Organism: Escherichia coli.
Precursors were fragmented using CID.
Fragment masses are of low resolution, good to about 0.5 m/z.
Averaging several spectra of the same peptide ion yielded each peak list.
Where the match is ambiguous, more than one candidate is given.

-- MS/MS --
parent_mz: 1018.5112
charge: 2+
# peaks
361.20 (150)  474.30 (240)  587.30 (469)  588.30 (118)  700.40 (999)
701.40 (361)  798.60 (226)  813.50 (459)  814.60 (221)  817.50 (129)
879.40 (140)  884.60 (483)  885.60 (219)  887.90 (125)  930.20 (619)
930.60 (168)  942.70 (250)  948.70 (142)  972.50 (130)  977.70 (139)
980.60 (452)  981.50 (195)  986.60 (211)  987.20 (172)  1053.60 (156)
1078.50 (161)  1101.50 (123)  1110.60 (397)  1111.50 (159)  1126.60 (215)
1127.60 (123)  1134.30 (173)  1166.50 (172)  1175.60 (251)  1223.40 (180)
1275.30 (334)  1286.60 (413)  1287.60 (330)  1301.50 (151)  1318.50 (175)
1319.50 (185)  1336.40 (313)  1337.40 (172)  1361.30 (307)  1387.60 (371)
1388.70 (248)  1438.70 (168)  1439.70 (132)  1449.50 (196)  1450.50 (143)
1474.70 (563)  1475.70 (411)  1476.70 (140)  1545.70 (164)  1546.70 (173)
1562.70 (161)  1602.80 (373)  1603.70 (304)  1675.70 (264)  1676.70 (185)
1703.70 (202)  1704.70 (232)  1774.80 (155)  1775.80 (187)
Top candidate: NM[Oxidation]ATGASTC[Carbamidomethyl]ELAILLIDAR (confidence 0.99)
Elemental formula: C84H146N24O30S2
Intensity explained: 64%
Bond coverage: 13 of 18
Protein match: Sulfate adenylyltransferase subunit 1 (cysN, P23845)
Location: 123-141
Organism: Escherichia coli
Residues the ladder does not order: N1-M2, G5-A6, E10-L11, D17-R19
What each peak is: 361.20 y3, 474.30 y4, 587.30 y5, 700.40 y6, 813.50 y7, 884.60 y8, 1126.60 y10, 1286.60 y11, 1387.60 y12, 1474.70 y13, 1602.80 y15, 1703.70 y16, 1774.80 y17, 887.90 y17++, 1223.40 b12, 1336.40 b13, 1449.50 b14, 1562.70 b15, 1675.70 b16, 1134.30 b11-H2O, 1318.50 b13-H2O, 1319.50 b13-NH3, 1545.70 y14 or b15-NH3, 588.30 y5 13C, 701.40 y6 13C, 814.60 y7 13C, 885.60 y8 13C, 1127.60 y10 13C, 1287.60 y11 13C, 1337.40 b13 13C, 1388.70 y12 13C, 1450.50 b14 13C, 1475.70 y13 13C, 1603.70 y15 13C, 1676.70 b16 13C, 1704.70 y16 13C, 1775.80 y17 13C